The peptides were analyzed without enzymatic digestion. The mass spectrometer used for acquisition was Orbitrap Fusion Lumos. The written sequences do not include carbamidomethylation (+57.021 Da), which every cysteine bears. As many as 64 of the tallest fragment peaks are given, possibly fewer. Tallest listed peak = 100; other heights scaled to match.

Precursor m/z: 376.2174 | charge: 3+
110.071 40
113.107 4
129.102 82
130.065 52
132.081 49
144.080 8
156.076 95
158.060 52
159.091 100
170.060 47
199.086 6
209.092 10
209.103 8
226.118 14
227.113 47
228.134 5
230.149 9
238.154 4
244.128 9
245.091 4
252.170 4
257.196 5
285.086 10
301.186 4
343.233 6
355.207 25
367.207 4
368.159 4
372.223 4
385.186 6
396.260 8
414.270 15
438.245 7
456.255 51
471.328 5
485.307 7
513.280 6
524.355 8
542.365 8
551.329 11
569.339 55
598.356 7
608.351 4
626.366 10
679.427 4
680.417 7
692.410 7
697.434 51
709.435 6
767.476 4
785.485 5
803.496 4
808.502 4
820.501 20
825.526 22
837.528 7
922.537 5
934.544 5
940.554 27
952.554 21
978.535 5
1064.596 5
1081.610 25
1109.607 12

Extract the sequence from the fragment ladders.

Neutral precursor mass: 1125.630 Da, from m/z 376.2174 at charge 3+.

y fragments, read from the C-terminus, starting with one water and one proton (19.018):
y1 156.076: +137.058 = H
y2 227.113: +71.037 = A
y3 355.207: +128.094 = K
y4 456.255: +101.048 = T
y5 569.339: +113.084 = L/I
y6 697.434: +128.095 = K
y7 825.526: +128.092 = K
y8 940.554: +115.028 = D
From: last y ion; to: whole peptide (MH+); difference: 186.08 = W

WDKKLTKAH matches; calculated mass 1125.629 Da. The mass differences alone cannot distinguish L from I.

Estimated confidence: 99%
Assignments:
159.091 imm W
156.076 y1
569.339 y5
697.434 y6
456.255 y4
227.113 y2
110.071 imm H
940.554 y8
355.207 y3
825.526 y7
414.270 LTKA internal
551.329 y5-H2O
230.149 TK internal
244.128 DK internal
209.103 y2-H2O
438.245 y4-H2O
485.307 DKKL internal
343.233 KLT internal
471.328 KKLT internal
257.196 KK internal
922.537 y8-H2O
808.502 y7-NH3
301.186 TKA internal
679.427 y6-H2O
372.223 DKK internal